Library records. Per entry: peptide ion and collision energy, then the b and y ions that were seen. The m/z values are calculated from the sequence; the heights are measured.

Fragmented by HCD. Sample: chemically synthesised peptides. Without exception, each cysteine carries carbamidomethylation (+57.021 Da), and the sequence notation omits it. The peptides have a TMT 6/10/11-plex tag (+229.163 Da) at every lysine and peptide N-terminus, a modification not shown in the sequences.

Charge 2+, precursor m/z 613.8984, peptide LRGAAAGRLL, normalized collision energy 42
132.102	25	y1
245.186	27	y2
343.254	30	b1
349.729	8	b5 2+
385.248	8	b6 2+
401.287	5	y3
413.758	11	b7 2+
442.775	13	y9 2+
491.809	100	b8 2+
499.355	19	b2
529.346	6	y5
548.351	24	b9 2+
556.377	3	b3
600.383	10	y6
627.414	5	b4
671.420	13	y7
698.451	8	b5
728.441	49	y8
769.488	10	b6
826.510	35	b7
884.542	5	y9

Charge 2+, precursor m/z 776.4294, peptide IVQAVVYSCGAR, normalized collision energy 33
175.119	28	y1
303.178	4	y3
343.254	75	b1
442.323	41	b2
550.240	5	y5
570.381	26	b3
641.418	33	b4
713.304	15	y6
740.487	39	b5
812.372	19	y7
839.555	35	b6
911.440	17	y8
982.477	34	y9
1002.619	17	b7
1089.651	7	b8
1110.536	44	y10
1209.604	100	y11
1377.740	12	b11

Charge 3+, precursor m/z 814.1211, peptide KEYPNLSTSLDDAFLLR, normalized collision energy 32
175.119	27	y1
288.203	5	y2
294.218	5	b1 2+
358.739	61	b2 2+
401.287	5	y3
440.271	85	b3 2+
488.797	13	b4 2+
545.818	100	b5 2+
548.355	6	y4
587.428	4	b1
602.361	78	b6 2+
619.393	57	y5
645.877	60	b7 2+
696.400	27	b8 2+
716.471	11	b2
734.420	29	y6
739.916	22	b9 2+
781.415	7	y14 2+
796.458	8	b10 2+
849.446	22	y7
853.972	22	b11 2+
862.946	1	y15 2+
879.534	17	b3
911.485	34	b12 2+
947.004	17	b13 2+
962.531	13	y8
1020.538	9	b14 2+
1049.563	22	y9
1077.080	4	b15 2+
1090.630	5	b5
1133.622	6	b16 2+
1150.610	20	y10
1203.714	2	b6
1237.642	28	y11
1290.746	2	b7
1350.726	6	y12
1464.769	4	y13
1561.822	12	y14
1724.885	2	y15

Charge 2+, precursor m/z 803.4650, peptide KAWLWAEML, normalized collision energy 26
132.102	2	y1
263.142	6	y2
392.185	2	y3
479.318	11	b4 2+
572.358	21	b5 2+
587.428	3	b1
607.876	29	b6 2+
649.301	3	y5
672.397	100	b7 2+
737.918	70	b8 2+
844.545	3	b3
957.629	7	b4
1143.708	3	b5
1214.745	5	b6
1343.788	3	b7

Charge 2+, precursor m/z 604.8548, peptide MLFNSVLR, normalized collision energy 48
175.119	100	y1
288.203	12	y2
361.211	69	b1
387.271	6	y3
474.295	85	b2
588.346	6	y5
621.363	54	b3
735.406	60	b4
822.438	24	b5
848.499	6	y7
921.507	2	b6